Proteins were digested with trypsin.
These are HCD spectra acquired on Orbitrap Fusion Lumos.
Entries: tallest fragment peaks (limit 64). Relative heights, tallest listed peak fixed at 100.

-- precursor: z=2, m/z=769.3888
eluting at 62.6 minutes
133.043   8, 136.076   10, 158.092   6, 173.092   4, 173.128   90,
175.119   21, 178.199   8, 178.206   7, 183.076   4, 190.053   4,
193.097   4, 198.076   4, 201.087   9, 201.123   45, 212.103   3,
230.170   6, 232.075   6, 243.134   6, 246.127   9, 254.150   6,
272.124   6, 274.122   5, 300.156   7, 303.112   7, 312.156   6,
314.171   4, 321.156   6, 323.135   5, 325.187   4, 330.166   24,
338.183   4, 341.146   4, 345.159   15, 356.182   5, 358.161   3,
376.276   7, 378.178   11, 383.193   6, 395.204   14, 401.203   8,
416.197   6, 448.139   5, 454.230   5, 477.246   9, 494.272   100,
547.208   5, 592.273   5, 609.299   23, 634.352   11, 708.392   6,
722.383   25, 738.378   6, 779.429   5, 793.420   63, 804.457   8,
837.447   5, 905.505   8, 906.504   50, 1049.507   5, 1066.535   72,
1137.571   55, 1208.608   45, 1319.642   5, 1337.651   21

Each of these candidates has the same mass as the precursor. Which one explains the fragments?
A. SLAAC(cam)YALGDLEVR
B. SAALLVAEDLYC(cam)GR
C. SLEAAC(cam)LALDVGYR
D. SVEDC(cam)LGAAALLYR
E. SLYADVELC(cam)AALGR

C; SLEAAC(cam)LALDVGYR. Compare the matched b and y ions: 3 for A, 1 for B, 15 for C, 2 for D and 3 for E.

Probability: 0.99
Ion assignments:
133.043: C(cam) immonium
136.076: Y immonium
158.092: y1-NH3
173.092: int EA-CO
173.128: a2
175.119: y1
183.076: int EA-H2O
201.087: int EA
201.123: b2
232.075: int AC(cam)
243.134: int LE
246.127: int C(cam)L-CO
272.124: int EAA
274.122: int C(cam)L
300.156: int ALD
303.112: int AAC(cam)
312.156: b3-H2O
314.171: int LEA
321.156: y2-NH3
330.166: b3
338.183: y2
345.159: int AC(cam)L
378.178: y3-NH3
383.193: b4-H2O
395.204: y3
401.203: b4
416.197: int AAC(cam)L
454.230: b5-H2O
477.246: y4-NH3
494.272: y4
592.273: y5-NH3
609.299: y5
722.383: y6
793.420: y7
906.504: y8
1049.507: y9-NH3
1066.535: y9
1137.571: y10
1208.608: y11
1319.642: y12-H2O
1337.651: y12